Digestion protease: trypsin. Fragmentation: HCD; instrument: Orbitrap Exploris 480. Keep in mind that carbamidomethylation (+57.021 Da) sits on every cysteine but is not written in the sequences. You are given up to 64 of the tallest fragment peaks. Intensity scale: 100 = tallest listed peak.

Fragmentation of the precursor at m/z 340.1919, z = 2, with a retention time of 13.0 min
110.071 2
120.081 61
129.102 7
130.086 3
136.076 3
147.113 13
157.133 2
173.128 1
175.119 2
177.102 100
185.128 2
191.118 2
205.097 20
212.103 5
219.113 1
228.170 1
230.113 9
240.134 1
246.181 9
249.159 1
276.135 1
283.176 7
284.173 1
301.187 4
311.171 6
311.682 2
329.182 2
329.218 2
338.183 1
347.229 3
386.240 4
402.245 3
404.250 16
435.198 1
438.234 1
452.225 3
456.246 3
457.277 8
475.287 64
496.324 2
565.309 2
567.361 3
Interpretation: GFAGTVK - 99%
Calculated monoisotopic mass: 678.3701 Da | Error: -1.2 ppm | Share of listed intensity explained: 86% | Backbone bonds with an ion: 6 of 6 | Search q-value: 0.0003
Ions assigned: 147.113 y1+, 246.181 y2+, 347.229 y3+, 404.250 y4+, 475.287 y5+, 311.682 y6++, 205.097 b2+, 276.135 b3+, 129.102 y1-H2O+, 130.086 y1-NH3+, 228.170 y2-H2O+, 329.218 y3-H2O+, 386.240 y4-H2O+, 457.277 y5-H2O+, 177.102 a2+, 191.118 internal-FA-CO, 212.103 internal-AGT-H2O, 219.113 internal-FA, 230.113 internal-AGT, 329.182 internal-AGTV, 120.081 imm(F)